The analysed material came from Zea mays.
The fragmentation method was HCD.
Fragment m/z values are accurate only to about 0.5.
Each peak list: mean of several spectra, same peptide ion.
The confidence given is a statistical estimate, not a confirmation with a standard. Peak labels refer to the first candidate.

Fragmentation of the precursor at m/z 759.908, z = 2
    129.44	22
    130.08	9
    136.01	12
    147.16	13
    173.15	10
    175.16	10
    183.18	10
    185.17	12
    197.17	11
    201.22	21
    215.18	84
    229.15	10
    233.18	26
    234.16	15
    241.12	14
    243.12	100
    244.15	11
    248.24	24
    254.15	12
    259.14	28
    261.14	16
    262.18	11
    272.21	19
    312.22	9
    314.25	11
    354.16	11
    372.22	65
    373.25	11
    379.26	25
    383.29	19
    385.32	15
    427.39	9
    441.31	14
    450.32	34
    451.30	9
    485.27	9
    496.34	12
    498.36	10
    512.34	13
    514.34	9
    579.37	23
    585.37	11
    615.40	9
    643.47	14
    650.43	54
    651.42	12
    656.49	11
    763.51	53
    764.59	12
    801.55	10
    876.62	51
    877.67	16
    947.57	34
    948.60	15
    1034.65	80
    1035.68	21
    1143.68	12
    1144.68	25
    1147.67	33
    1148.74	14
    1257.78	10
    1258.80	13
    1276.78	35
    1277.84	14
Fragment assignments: y1 at 147.16, y2 at 248.24, y3 at 379.26, y4 at 450.32, y5 at 579.37, y6 at 650.43, y7 at 763.51, y8 at 876.62, y9 at 947.57, y10 at 1034.65, y11 at 1147.67, y12 at 1276.78, b2 at 243.12, b3 at 372.22, b4 at 485.27, b6 at 643.47, b3-H2O at 354.16, a2 at 215.18, a6 at 615.40, b3 iso1 at 373.25, y4 iso1 at 451.30, y6 iso1 at 651.42, y7 iso1 at 764.59, y8 iso1 at 877.67, y9 iso1 at 948.60, y10 iso1 at 1035.68, y11 iso1 at 1148.74, y12 iso1 at 1277.84
Candidate: IEELSALLAEAMTK
Probability: 99%
Formula: C66H115N15O23S | Monoisotopic mass: 1517.8011 Da | Explained intensity: 64% | Cleavages seen: 12 of 13 | Order not fixed by the main ion series: I1-E2